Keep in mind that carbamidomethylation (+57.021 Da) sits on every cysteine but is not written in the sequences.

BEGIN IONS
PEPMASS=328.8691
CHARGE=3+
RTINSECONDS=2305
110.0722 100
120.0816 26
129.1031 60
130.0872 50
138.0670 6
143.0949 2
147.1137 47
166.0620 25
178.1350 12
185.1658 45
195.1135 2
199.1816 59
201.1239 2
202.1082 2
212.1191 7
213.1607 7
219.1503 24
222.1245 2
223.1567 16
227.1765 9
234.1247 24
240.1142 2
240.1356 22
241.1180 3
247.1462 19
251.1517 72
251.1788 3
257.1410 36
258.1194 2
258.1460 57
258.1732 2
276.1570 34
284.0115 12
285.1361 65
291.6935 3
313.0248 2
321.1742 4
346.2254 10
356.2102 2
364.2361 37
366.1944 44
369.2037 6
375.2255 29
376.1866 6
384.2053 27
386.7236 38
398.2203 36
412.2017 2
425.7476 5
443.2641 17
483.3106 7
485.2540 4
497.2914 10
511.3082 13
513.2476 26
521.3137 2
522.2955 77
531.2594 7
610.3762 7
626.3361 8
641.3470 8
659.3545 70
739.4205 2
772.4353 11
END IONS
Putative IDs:
* VLLHFVQ[+0.9840]K	very high, 99%
Modifications: deamidation on Q7; Elemental formula: C48H77N11O11; Calculated mass: 983.5804 Da; Intensity explained: 82%; Cleavages seen: 7 of 7; Protein: Prostamide/prostaglandin F synthase (PRXL2B, Q8TBF2); Location: 158-165; Neutral mass: 983.585 Da; Residues whose order the peaks leave open: none
Peak annotations: 147.1137 -> y1, 276.1570 -> y2, 375.2255 -> y3, 522.2955 -> y4, 659.3545 -> y5, 772.4353 -> y6, 386.7236 -> y6 2+, 443.2641 -> y7 2+, 213.1607 -> b2, 610.3762 -> b5, 129.1031 -> y1-H2O, 130.0872 -> y1-NH3, 258.1460 -> y2-H2O, 185.1658 -> a2, 199.1816 -> internal LL-CO, 219.1503 -> internal FV-CO, 223.1567 -> internal LH-CO, 227.1765 -> internal LL, 247.1462 -> internal FV, 251.1517 -> internal LH, 257.1410 -> internal HF-CO, 285.1361 -> internal HF, 364.2361 -> internal LLH, 376.1866 -> internal FVQ[+0.9840], 384.2053 -> internal HFV, 398.2203 -> internal LHF, 497.2914 -> internal LHFV, 511.3082 -> internal LLHF, 513.2476 -> internal HFVQ[+0.9840], 110.0722 -> imm H, 120.0816 -> imm F

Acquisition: Sample origin: Homo sapiens. Cleaved with trypsin. Tandem mass spectra were obtained by HCD.